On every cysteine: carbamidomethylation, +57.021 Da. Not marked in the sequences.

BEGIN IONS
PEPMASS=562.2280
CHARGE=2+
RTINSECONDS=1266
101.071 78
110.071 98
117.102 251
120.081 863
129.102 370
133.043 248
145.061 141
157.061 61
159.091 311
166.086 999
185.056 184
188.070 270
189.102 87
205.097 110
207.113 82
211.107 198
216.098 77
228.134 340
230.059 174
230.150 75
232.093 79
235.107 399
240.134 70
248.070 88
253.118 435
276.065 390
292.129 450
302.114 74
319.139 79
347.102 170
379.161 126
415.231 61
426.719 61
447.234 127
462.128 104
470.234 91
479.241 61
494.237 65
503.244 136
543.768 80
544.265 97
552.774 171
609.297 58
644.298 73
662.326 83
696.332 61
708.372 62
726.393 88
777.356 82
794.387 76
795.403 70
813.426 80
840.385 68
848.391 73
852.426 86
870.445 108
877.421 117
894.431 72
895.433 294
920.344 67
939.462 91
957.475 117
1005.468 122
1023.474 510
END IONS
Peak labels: y1 +W (205.097), y2 +N (319.139), y3 +K (447.234), y5 +SQ (662.326), y6 +D (777.356), y7 +A (848.391), b2 +CD (276.065), b3 +A (347.102), b4 +D (462.128), y2-NH3 (302.114), a1 (133.043), a2 (248.070), immonium Q (101.071), immonium W (159.091)
Best match: CDADSQKNW 99%
Formula: C45H66N14O18S
Precursor error: +1.3 ppm
Intensity explained: 19%
Cleavages seen: 6 of 8
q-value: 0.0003
Protein match: Band 4.1-like protein 1 (EPB41L1, Q9H4G0)
Observed mass: 1122.441 Da
Order not fixed by the main ion series: C1-D2, S5-Q6

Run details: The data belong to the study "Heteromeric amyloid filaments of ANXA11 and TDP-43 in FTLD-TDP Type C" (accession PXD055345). In terms of species, the sample is from Homo sapiens. The enzyme used for digestion was chymotrypsin. Mass spectrometer: Q Exactive Plus. Fragmentation method: HCD.